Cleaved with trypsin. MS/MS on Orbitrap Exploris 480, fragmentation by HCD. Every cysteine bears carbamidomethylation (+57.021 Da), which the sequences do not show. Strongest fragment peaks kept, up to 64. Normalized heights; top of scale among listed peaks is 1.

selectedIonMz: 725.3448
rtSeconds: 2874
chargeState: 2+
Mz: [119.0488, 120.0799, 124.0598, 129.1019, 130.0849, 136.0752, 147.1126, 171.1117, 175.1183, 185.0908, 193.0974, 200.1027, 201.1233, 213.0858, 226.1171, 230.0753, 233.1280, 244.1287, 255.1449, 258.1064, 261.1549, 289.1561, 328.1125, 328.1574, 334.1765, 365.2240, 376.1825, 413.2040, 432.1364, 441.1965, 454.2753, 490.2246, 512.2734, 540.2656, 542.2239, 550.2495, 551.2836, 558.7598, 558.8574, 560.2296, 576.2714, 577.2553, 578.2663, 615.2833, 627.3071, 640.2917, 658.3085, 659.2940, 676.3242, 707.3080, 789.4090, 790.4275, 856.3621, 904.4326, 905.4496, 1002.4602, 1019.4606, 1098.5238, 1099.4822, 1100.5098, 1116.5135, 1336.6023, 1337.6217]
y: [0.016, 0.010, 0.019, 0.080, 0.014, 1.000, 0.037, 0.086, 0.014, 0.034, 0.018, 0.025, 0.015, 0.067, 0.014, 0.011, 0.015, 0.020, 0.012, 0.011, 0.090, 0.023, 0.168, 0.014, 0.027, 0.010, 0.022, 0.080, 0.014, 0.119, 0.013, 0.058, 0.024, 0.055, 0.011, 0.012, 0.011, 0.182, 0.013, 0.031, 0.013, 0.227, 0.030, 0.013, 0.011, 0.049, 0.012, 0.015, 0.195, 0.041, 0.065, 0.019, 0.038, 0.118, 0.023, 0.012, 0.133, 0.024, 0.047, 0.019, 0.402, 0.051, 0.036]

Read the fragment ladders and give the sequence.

With a charge of 2+, the precursor at m/z 725.3448 amounts to 1448.675 Da as a neutral molecule.

From the C-terminus, the y series, with water plus one proton (19.018) as its origin:
y1 147.1126: +128.0948 = K
y2 261.1549: +114.0423 = N
y3 376.1825: +115.0276 = D
y4 490.2246: +114.0421 = N
y5 577.2553: +87.0307 = S
y6 676.3242: +99.0689 = V
y7 789.4090: +113.0848 = L/I
y8 904.4326: +115.0236 = D
y9 1019.4606: +115.0280 = D
y10 1116.5135: +97.0529 = P
y12 1336.6023: +220.0888 = a gap, perhaps G + Y
How far from the last y ion to MH+? 113.08 = L/I

The b series goes from the N-terminus, and its starting value is a proton (1.007):
b2 171.1117: +170.1044 = a gap, perhaps A + V, or G + L/I
b3 334.1765: +163.0648 = Y

Between the cleavages of b 171.1117 and y 1336.6023, by the precursor mass: 57.02 = G

Peptide: IGYPDDIVSNDNK | calculated mass: 1448.678 Da. The ladders do not distinguish L from I.

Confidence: 99%
Interpreted peaks: 136.0752 [immonium Y]; 1116.5135 [y10]; 577.2553 [y5]; 676.3242 [y6]; 558.7598 [y10++]; 328.1125 [int(PDD)]; 1019.4606 [y9]; 441.1965 [int(PDDI)]; 904.4326 [y8]; 261.1549 [y2]; 171.1117 [b2]; 129.1019 [y1-H2O]; 213.0858 [int(PD)]; 789.4090 [y7]; 490.2246 [y4]; 540.2656 [int(PDDIV)]; 1336.6023 [y12]; 640.2917 [y11++]; 1099.4822 [y10-NH3]; 147.1126 [y1]; 185.0908 [int(PD-CO)]; 560.2296 [y5-NH3]; 334.1765 [b3]; 376.1825 [y3]; 244.1287 [y2-NH3]; 659.2940 [y6-NH3]; 130.0849 [y1-NH3]; 550.2495 [y10-NH3++]; 658.3085 [y6-H2O]; 230.0753 [int(ND)]